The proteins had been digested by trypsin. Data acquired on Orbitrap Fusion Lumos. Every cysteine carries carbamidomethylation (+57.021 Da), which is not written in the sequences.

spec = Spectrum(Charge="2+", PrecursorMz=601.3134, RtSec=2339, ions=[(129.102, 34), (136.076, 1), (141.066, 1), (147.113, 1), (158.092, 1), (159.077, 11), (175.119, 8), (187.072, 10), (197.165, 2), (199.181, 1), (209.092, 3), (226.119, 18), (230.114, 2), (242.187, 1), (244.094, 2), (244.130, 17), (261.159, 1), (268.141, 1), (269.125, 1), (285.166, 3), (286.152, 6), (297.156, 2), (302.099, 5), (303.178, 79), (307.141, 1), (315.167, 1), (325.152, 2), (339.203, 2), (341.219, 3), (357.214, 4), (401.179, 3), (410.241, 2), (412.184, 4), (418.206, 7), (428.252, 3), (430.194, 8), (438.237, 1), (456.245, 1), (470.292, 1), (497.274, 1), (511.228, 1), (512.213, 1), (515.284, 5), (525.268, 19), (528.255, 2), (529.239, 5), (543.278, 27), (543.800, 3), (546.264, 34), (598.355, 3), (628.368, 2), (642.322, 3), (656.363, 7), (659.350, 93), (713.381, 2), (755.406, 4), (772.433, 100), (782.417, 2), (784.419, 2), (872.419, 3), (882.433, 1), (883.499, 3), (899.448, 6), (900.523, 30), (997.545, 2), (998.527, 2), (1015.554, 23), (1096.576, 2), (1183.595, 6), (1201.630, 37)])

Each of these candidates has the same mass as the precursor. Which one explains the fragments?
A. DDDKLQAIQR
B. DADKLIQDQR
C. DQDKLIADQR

B
Matching b and y ions: 4 for A, 16 for B and 8 for C.

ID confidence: firm
Assignments: 158.092 y1-NH3, 159.077 a2, 175.119 y1, 187.072 b2, 242.187 internal-KL, 244.094 internal-QD, 244.130 internal-DK, 285.166 y2-H2O, 286.152 y2-NH3, 302.099 b3, 303.178 y2, 315.167 internal-ADK, 357.214 internal-DKL, 401.179 y3-NH3, 412.184 b4-H2O, 418.206 y3, 428.252 internal-ADKL, 430.194 b4, 515.284 a5, 525.268 b5-H2O, 528.255 y4-H2O, 529.239 y4-NH3, 543.278 b5, 543.800 y9²⁺, 546.264 y4, 628.368 a6, 642.322 y5-NH3, 656.363 b6, 659.350 y5, 755.406 y6-NH3, 772.433 y6, 784.419 b7, 883.499 y7-NH3, 899.448 b8, 900.523 y7, 997.545 y8-H2O, 998.527 y8-NH3, 1015.554 y8